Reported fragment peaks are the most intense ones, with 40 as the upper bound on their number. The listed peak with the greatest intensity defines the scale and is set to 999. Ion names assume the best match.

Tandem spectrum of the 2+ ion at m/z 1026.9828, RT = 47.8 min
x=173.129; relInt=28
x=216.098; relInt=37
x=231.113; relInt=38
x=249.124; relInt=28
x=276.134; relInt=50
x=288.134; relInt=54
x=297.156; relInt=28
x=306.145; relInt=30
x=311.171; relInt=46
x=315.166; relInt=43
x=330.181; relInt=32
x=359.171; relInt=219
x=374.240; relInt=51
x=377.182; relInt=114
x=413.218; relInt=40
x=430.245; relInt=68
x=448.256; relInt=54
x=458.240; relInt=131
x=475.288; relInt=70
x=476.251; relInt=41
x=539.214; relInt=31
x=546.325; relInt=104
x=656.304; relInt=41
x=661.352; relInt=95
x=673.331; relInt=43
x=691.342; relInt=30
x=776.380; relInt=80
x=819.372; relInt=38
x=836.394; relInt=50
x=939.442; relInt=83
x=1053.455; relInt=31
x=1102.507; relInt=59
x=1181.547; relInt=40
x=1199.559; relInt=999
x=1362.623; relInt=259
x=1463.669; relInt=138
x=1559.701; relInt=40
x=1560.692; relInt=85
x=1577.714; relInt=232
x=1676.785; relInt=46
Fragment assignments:
internal-NT 216.098
internal-FT-H2O 231.113
internal-FT 249.124
b3 276.134
internal-GFT-H2O 288.134
internal-TVN-H2O 297.156
internal-GFT 306.145
internal-TVN 315.166
b4-H2O 359.171
y4 374.240
b4 377.182
a5 448.256
b5-H2O 458.240
y5 475.288
b5 476.251
internal-PYYD 539.214
y6 546.325
y7 661.352
b7-H2O 673.331
b7 691.342
y8 776.380
b8-H2O 836.394
y9 939.442
y10 1102.507
y11-H2O 1181.547
y11 1199.559
y12 1362.623
y13 1463.669
y14-H2O 1559.701
y14 1577.714
y15 1676.785
Top hit: AGFTVNTYPYYDDATGGLK
How sure: 99%
Modifications: none; Molecular formula: C94H133N21O31; Explained intensity: 89%; Bond coverage: 13 of 18; Source protein: Aspartate/tyrosine/aromatic aminotransferase (tyrB2, Q0K2A2); Protein positions: 140-158; Order not shown by the fragments: A1-F3, G16-K19

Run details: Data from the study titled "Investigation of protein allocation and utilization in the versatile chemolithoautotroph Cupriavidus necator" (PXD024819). Material from Cupriavidus necator H16 was analysed. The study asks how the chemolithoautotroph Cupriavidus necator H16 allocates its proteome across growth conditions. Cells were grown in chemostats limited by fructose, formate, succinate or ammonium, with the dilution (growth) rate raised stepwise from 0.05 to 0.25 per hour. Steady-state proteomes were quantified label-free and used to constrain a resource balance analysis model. Experimental condition: strain: H16 (DSM 428); genome: GCA_000009285.2; material: whole cells; setting: chemostat steady state; medium: minimal medium, ammonium limitation (fructose carbon source); dilution rate: 0.25 per hour. The enzyme used for digestion was trypsin. These are HCD spectra acquired on Q Exactive HF.